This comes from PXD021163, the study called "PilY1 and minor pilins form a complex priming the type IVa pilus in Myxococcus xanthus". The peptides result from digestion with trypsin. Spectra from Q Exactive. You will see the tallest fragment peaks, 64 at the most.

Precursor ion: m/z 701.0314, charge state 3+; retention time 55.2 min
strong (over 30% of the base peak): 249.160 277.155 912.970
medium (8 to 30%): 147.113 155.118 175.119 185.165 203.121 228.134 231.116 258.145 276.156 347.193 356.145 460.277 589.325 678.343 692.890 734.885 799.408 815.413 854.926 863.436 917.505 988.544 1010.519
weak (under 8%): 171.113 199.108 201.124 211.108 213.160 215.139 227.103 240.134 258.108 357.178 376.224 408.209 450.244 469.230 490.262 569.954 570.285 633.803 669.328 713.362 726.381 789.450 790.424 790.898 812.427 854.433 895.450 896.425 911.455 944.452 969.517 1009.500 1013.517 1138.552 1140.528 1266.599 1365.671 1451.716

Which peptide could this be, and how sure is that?
YLVQEIGREPTPEEIAEK
Assignment confidence: 99%

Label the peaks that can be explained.
* 147.113 = y1
* 171.113 = int. IG
* 185.165 = int. LV-CO
* 199.108 = int. PT
* 213.160 = int. LV
* 227.103 = int. EP
* 228.134 = int. VQ
* 249.160 = a2
* 258.108 = int. QE
* 258.145 = y2-H2O
* 276.156 = y2
* 277.155 = b2
* 347.193 = y3
* 356.145 = int. PEE
* 357.178 = int. VQE
* 376.224 = b3
* 408.209 = y7²⁺
* 460.277 = y4
* 469.230 = int. PEEI
* 589.325 = y5
* 678.343 = y12²⁺
* 734.885 = y13²⁺
* 790.898 = y14-NH3²⁺
* 799.408 = y14²⁺
* 815.413 = y7
* 854.433 = y15-H2O²⁺
* 854.926 = y15-NH3²⁺
* 863.436 = y15²⁺
* 912.970 = y16²⁺
* 969.517 = y17²⁺
* 1013.517 = y9